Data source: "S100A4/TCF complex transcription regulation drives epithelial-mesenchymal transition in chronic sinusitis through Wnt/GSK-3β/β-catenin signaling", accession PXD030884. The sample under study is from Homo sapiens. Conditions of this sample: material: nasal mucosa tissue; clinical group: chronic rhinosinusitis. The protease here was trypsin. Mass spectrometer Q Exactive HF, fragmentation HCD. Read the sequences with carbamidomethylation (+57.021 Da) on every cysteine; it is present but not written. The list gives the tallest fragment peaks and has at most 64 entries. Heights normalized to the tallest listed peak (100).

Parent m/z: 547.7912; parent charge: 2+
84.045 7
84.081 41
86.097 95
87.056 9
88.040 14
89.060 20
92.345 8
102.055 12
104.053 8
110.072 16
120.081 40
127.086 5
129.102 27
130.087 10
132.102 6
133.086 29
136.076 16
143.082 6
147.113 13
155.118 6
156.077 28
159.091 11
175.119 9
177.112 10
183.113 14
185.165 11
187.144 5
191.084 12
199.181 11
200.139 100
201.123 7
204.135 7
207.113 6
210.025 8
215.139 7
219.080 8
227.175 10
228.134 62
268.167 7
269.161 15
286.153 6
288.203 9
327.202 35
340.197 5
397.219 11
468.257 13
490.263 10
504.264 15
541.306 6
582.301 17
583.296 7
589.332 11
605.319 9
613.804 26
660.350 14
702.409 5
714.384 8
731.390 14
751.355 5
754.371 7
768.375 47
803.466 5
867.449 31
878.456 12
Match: NLVWNAGALH
Confidence: near certain
Mods: none | Chemical formula: C50H75N15O13 | Bond coverage: 8 of 9 | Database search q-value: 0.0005 | Source protein: Collagen alpha-1(VI) chain (COL6A1, P12109) | Specificity: one end was not made by the enzyme | Residues whose order the peaks leave open: N1-L2
Assigned peaks: a(2) (200.14), Imm-L/I (86.10), b(2) (228.13), y(7) (768.38), b(3) (327.20), y(8) (867.45), y(1) (156.08), y(6) (582.30), Imm-H (110.07), y(2) (269.16), y(5) (468.26), y(4) (397.22), Imm-W (159.09), a(1) (87.06), internal VW (286.15), y(7)-NH3 (751.36), y(3) (340.20)